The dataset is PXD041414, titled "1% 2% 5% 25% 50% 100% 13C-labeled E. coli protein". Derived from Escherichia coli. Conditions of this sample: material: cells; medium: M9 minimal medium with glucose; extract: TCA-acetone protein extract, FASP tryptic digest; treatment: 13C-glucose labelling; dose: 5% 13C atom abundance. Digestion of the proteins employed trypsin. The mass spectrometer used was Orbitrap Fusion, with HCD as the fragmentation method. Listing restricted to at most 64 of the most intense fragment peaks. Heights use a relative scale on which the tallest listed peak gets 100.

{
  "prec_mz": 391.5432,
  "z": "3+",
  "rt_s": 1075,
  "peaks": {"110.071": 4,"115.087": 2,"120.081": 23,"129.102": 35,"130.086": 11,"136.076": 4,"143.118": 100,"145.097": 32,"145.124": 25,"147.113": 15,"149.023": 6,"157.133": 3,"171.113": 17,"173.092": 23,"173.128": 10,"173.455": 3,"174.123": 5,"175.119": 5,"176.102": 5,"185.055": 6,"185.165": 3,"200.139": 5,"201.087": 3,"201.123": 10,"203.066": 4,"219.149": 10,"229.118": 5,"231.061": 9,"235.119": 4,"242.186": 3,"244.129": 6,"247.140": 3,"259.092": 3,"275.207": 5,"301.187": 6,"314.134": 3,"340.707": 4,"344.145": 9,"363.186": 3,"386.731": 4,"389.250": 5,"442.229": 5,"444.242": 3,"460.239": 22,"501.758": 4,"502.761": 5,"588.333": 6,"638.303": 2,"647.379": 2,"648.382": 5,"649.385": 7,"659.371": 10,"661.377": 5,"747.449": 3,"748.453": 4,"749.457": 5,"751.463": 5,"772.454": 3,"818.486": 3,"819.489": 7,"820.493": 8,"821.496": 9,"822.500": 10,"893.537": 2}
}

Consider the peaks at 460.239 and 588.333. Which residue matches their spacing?
The observed gap, 128.094, agrees with the residue mass of lysine (K), 128.095.

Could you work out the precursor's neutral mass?
Evaluating 3 × (m/z − 1.00728) gives 1171.608 Da.

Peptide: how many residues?
11 amino acid residues.

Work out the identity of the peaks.
147.113,y1 +K
363.186,y3 +SE
460.239,y4 +P
588.333,y5 +K
659.371,y6 +A
772.454,y7 +L
386.731,y7^2+
444.242,y8^2+ +D
501.758,y9^2+ +D
171.113,b2 +GL
129.102,y1-H2O
130.086,y1-NH3
173.092,y3-H2O^2+
442.229,y4-H2O
143.118,a2
314.134,int. PSE
344.145,int. LDD

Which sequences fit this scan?
GLDDLAKPSEK [99%]

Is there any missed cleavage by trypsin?
None.

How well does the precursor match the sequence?
Compared with the calculated m/z (391.5434), the error amounts to -0.6 ppm.

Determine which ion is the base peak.
For m/z 143.118, the assignment is a2: the first 2 residues (GL), charge 1+, minus CO.